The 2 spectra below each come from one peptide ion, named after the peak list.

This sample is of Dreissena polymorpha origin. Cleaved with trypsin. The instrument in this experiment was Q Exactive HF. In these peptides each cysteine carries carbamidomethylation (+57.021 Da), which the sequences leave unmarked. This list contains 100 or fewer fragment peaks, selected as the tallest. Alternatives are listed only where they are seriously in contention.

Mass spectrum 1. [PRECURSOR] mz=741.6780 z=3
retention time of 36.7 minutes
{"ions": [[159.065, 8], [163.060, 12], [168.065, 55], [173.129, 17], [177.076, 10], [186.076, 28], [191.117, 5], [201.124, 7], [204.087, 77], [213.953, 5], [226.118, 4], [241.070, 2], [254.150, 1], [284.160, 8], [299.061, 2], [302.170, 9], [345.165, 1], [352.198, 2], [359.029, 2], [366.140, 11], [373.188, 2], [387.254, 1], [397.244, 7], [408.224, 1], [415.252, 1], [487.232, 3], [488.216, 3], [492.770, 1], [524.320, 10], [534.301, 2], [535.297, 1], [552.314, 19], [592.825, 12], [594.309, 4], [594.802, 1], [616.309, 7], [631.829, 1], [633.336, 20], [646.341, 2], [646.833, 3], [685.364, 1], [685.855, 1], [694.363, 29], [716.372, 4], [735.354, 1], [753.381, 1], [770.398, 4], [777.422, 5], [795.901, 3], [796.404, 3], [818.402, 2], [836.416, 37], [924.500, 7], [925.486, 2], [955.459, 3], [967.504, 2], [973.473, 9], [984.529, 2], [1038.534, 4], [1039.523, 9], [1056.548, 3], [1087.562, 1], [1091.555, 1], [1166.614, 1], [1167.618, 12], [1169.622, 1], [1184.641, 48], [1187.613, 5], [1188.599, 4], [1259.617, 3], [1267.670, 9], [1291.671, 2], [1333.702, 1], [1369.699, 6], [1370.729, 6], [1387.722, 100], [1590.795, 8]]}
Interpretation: SITIHPQFNK with an N-glycan of about 1038 Da, composition not settled, probability 90%
Fragment annotation: ox HexNAc-2H2O 168.07, a2 173.13, ox HexNAc-H2O 186.08, b2 201.12, ox HexNAc 204.09, int. PQ 226.12, b3-H2O 284.16, b3 302.17, int. TIH 352.20, ox HexHexNAc 366.14, int. PQF 373.19, b4-H2O 397.24, y3 408.22, b4 415.25, int. PQFN 487.23, y8++ 492.77, a5 524.32, b5-H2O 534.30, b5 552.31, Y0++ 592.83, y5-NH3 616.31, y5 633.34, Y1++ 694.36, y6-NH3 753.38, y6 770.40, b7 777.42, Y2++ 795.90, Y2++ isotope 796.40, b8 924.50, y8-NH3 967.50, y8 984.53, b9 1038.53, Y0 1184.64, Y1 1387.72, Y2 1590.80

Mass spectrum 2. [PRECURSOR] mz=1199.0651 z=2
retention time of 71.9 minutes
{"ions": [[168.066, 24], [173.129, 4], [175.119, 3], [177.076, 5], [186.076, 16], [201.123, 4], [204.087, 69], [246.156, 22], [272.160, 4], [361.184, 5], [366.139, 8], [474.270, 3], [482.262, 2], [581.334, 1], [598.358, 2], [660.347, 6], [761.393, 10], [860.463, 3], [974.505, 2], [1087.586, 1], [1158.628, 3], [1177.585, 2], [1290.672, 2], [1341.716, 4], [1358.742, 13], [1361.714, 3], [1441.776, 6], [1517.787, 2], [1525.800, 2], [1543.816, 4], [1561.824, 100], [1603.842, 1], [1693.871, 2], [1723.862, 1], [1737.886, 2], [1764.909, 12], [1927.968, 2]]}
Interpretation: TVALNVTWIDAR plus an N-glycan near 1038 Da; its composition is open, probability 90%
Fragment annotation: ox HexNAc-2H2O 168.07, a2 173.13, y1 175.12, ox HexNAc-H2O 186.08, b2 201.12, ox HexNAc 204.09, y2 246.16, b3 272.16, y3 361.18, ox HexHexNAc 366.14, y4 474.27, b5-NH3 482.26, b6-NH3 581.33, b6 598.36, y5 660.35, y6 761.39, y7 860.46, y8 974.51, y9 1087.59, y10 1158.63, Y0 1358.74, Y1 1561.82, Y2 1764.91